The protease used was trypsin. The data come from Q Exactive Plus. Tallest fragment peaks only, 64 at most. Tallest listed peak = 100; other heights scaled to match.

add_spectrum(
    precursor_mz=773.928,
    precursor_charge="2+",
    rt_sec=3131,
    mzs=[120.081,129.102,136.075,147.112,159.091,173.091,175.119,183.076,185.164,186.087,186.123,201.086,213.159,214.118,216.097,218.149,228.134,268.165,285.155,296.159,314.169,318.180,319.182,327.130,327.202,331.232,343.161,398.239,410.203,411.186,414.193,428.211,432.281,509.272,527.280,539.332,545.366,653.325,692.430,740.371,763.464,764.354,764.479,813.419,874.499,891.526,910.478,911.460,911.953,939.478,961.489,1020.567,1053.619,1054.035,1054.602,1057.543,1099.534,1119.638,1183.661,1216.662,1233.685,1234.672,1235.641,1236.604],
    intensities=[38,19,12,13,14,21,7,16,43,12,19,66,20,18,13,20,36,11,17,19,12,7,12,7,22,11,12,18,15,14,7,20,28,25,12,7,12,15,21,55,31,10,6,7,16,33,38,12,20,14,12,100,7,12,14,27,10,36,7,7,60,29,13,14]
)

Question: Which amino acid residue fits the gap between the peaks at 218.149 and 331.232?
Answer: The spacing comes out at 113.083. That corresponds to leucine or isoleucine (L/I), residue mass 113.084.

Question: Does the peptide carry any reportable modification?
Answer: No modifications to list.

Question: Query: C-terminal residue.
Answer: Lysine (K)

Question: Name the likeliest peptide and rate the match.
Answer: EAINVEQAFLTIAK
Assignment confidence: firm

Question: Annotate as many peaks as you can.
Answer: imm. F 120.08; y1-H2O 129.10; y1 147.11; a2 173.09; b2-H2O 183.08; NV-CO internal 186.12; b2 201.09; NV internal 214.12; y2 218.15; IN internal 228.13; b3-H2O 296.16; b3 314.17; INV internal 327.20; y3 331.23; NVE internal 343.16; AINV internal 398.24; b4-H2O 410.20; b4-NH3 411.19; b4 428.21; y4 432.28; b5-H2O 509.27; b5 527.28; y5 545.37; y6 692.43; y7 763.46; y8-NH3 874.50; y8 891.53; y9 1020.57; y10 1119.64; y11-NH3 1216.66; y11 1233.69